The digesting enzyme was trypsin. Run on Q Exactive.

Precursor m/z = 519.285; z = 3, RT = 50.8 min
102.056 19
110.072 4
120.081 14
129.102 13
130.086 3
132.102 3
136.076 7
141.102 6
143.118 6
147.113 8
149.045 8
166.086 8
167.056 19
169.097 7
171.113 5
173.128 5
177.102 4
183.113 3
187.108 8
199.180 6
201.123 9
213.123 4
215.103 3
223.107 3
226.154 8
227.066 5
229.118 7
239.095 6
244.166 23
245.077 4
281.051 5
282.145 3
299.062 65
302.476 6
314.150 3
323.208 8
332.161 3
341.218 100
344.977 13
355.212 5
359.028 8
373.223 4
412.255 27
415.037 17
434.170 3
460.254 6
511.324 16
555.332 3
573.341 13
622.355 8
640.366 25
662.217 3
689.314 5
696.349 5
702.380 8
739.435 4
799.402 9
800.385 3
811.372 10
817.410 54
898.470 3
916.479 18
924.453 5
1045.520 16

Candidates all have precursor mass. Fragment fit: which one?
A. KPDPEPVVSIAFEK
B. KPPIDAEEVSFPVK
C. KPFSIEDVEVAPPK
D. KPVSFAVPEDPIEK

Option C. Matching b and y ions: 2 for A, 4 for B, 16 for C and 3 for D.

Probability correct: 0.99
Interpreted peaks: immonium E (102.056), immonium F (120.081), y1-H2O (129.102), y1-NH3 (130.086), internal AP-CO (141.102), y1 (147.113), internal AP (169.097), y3(2+) (171.113), internal SI-CO (173.128), internal SI-H2O (183.113), internal DV-CO (187.108), internal SI (201.123), internal DV (215.103), b2 (226.154), internal ED-H2O (227.066), internal VE (229.118), y2 (244.166), internal ED (245.077), internal PFS-H2O (314.150), y3-H2O (323.208), internal PFS (332.161), y3 (341.218), b3-H2O (355.212), b3 (373.223), y4 (412.255), b4 (460.254), y5 (511.324), b5-H2O (555.332), b5 (573.341), y6-H2O (622.355), y6 (640.366), internal PFSIED (689.314), b6 (702.380), y7 (739.435), b7-H2O (799.402), b7-NH3 (800.385), b7 (817.410), b8-H2O (898.470), b8 (916.479), b9 (1045.520)